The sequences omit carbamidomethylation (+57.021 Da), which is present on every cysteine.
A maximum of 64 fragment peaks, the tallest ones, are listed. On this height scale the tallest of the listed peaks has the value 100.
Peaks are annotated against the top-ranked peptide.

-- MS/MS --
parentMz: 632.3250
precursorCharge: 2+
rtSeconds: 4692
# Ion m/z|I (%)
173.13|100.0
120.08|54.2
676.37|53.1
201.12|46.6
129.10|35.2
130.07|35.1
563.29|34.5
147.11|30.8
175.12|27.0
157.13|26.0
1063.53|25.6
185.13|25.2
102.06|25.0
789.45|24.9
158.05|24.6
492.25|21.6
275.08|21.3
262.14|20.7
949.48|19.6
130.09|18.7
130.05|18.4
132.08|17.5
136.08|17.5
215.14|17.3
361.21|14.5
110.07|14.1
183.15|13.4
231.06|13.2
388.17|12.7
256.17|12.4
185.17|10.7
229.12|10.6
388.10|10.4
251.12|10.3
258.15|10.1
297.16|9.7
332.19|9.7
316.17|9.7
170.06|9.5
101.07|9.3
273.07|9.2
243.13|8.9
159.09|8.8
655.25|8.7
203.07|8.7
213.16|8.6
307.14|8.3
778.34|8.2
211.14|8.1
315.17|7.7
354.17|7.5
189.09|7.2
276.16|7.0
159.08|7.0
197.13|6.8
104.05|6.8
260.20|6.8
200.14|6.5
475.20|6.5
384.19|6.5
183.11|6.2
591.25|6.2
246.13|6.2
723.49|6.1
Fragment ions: y(1) (147.11), y(2) (262.14), y(3) (361.21), y(4) (492.25), y(5) (563.29), y(6) (676.37), y(7) (789.45), y(8) (949.48), y(9) (1063.53), b(2) (201.12), b(3) (315.17), b(4) (475.20), y(1)-H2O (129.10), y(1)-NH3 (130.09), b(2)-H2O (183.11), b(3)-H2O (297.16), a(2) (173.13), int IA-CO (157.13), int IA (185.13), int NC (275.08), int IAM (316.17), int LNC (388.17), immonium M (104.05)
Assignment: SLNCIIAMVDK
Confidence in the match: 0.99
Could also be: none in contention
Chemical formula: C53H94N14O17S2; Precursor mass error: -0.7 ppm; Backbone bonds with an ion: 9 of 10; Protein match: Inositol polyphosphate 4-phosphatase type II (INPP4B, O15327); Species: Homo sapiens; Observed mass: 1262.635 Da; Order taken from the database: S1-L2

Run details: Sample organism: Homo sapiens. Sample details: material: kidney tissue; method: LC-MS/MS, Q Exactive HF. Peptides were generated by digestion with trypsin. Precursors were fragmented using HCD.